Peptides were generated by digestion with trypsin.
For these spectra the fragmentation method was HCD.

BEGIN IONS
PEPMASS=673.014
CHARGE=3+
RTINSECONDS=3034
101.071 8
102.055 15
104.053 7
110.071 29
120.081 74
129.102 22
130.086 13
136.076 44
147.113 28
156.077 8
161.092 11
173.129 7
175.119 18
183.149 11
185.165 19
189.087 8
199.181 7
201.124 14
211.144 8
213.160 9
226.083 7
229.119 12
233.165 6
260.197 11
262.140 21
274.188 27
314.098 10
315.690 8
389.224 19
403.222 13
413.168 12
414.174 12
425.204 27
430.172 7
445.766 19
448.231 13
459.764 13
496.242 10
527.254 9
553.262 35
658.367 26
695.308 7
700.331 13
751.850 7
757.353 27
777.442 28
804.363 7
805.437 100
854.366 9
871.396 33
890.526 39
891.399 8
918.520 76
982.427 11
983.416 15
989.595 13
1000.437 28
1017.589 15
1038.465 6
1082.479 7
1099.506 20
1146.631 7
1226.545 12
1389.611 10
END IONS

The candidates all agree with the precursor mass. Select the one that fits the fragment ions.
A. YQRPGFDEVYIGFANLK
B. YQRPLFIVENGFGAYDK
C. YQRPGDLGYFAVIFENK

Candidate B: YQRPLFIVENGFGAYDK.

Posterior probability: 0.99
Peak annotations:
  101.071 imm. Q
  102.055 imm. E
  120.081 imm. F
  129.102 y1-H2O
  130.086 y1-NH3
  136.076 imm. Y
  147.113 y1
  183.149 internal-PL-CO
  185.165 internal-IV-CO
  201.124 internal-VE-CO
  211.144 internal-PL
  213.160 internal-IV
  229.119 internal-VE
  262.140 y2
  403.222 b6²⁺
  425.204 y3
  448.231 b3
  459.764 b7²⁺
  496.242 y4
  553.262 y5
  658.367 b5
  700.331 y6
  757.353 y7
  777.442 a6
  805.437 b6
  854.366 y8-NH3
  871.396 y8
  890.526 a7
  918.520 b7
  982.427 y9-H2O
  983.416 y9-NH3
  989.595 a8
  1000.437 y9
  1017.589 b8
  1082.479 y10-NH3
  1099.506 y10
  1146.631 b9